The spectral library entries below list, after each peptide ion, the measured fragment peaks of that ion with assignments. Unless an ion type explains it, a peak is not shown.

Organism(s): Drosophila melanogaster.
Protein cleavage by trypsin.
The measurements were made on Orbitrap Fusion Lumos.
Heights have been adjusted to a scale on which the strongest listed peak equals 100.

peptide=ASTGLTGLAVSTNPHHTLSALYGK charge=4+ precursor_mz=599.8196
159.076 3 b2
171.112 1 int. GL
204.134 3 y2
215.139 2 int. LT
242.112 2 b3-H2O
254.151 2 int. TGL-H2O
272.162 4 int. TGL
367.199 3 y3
495.284 2 y9++
560.308 2 y22++++
570.289 2 b7-H2O
638.355 4 y6
669.354 4 y12++
751.431 3 y7
754.881 5 y14-NH3++
804.427 3 y15-NH3++
852.491 3 y8
984.035 3 y19++
989.538 6 y9
1223.656 15 y11
1438.750 12 y13
1525.777 100 y14
1624.850 55 y15
1695.890 61 y16
1865.988 20 y18
Reliability: 99%

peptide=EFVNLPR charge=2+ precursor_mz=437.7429
120.080 13 F immonium
175.118 13 y1
249.122 37 a2
255.145 16 y2-NH3
272.171 40 y2
385.255 31 y3
482.271 16 y4-NH3
499.301 100 y4
598.368 87 y5
Reliability: 99%

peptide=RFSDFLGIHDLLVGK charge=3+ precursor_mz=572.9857
186.122 5 y2-H2O
204.134 19 y2
303.204 7 y3
506.239 12 b4
644.394 11 y6
653.306 20 b5
781.456 51 y7
823.410 32 b7
936.480 25 b8
951.579 11 y9
1188.582 78 b10
1301.666 100 b11
1414.749 39 b12
Reliability: 99%

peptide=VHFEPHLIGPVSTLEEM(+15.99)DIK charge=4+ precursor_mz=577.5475
237.133 19 b2
243.133 5 int. LE
260.194 10 y2
268.162 5 int. IGP
374.181 6 b6++
430.721 10 b7++
487.258 7 b8++
513.246 9 b4
522.259 8 y4
564.307 13 b10++
587.303 8 y5-CH4SO
634.274 12 y5-NH3
651.307 37 y5
657.341 9 b12++
698.877 15 b13-H2O++
707.874 8 b13++
716.344 17 y6-CH4SO
780.341 87 y6
893.441 18 y7
973.522 12 b8
1030.548 100 b9
1198.671 22 a11
1226.670 54 b11
1295.681 52 b12-H2O
Reliability: 99%

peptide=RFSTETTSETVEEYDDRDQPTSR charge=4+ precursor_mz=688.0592
229.118 2 int. VE
403.195 5 b7-H2O++
430.224 3 y7++
446.708 3 b8-H2O++
460.248 3 y4
487.734 10 y8++
561.758 3 b10-H2O++
588.300 5 y5
621.303 10 b5
704.331 7 b6-H2O
722.351 8 b6
823.390 8 b7
892.403 5 b8-H2O
920.400 1 y15++
954.926 4 y16-H2O++
1039.453 8 b9
1122.519 6 b10-H2O
1140.525 5 b10
1252.552 16 y10
1381.601 32 y11
1492.646 13 y12-H2O
1510.636 100 y12
1609.716 50 y13
1710.752 62 y14
1821.817 13 y15-H2O
1839.793 18 y15
1926.824 31 y16
Reliability: 99%